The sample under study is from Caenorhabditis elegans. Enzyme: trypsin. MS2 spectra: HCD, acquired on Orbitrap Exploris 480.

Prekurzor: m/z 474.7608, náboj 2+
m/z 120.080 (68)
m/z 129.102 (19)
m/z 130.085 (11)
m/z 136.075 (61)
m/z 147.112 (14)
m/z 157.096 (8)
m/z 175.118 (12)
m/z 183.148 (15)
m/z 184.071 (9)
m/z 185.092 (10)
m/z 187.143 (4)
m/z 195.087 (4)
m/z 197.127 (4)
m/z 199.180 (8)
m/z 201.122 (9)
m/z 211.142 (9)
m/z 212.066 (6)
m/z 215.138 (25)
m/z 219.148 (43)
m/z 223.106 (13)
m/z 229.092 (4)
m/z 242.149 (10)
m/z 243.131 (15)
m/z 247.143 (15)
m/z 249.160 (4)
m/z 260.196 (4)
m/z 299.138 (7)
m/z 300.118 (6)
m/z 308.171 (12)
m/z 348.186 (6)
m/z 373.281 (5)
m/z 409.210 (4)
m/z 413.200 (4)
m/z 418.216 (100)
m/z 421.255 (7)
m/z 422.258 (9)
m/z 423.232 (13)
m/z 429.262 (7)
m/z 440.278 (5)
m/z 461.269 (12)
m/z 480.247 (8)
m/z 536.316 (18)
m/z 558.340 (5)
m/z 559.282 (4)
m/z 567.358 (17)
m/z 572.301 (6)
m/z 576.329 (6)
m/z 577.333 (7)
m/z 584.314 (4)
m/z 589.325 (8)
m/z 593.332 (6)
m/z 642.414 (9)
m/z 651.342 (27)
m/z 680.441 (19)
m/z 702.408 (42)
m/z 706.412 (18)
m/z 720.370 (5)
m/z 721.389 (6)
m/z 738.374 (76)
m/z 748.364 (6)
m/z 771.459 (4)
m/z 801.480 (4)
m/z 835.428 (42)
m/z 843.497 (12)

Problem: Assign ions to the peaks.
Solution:
418.216 → y7^2
738.374 → y6
120.080 → imm. F
835.428 → y7
651.342 → y5
536.316 → y4
183.148 → a2
423.232 → y3
175.118 → y1
185.092 → int. PS
211.142 → b2
157.096 → int. PS-28
300.118 → int. PSD
720.370 → y6-18
413.200 → b4
409.210 → y7-18^2

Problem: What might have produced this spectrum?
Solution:
1) LPSDIFTR: 99%

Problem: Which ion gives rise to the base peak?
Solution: Ion: y7^2. m/z: 418.216. Corresponds to the last 7 residues (PSDIFTR), charge 2+.

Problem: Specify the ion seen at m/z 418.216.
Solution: The peak at m/z 418.216 is the ion y7^2, which here means the last 7 residues (PSDIFTR), charge 2+.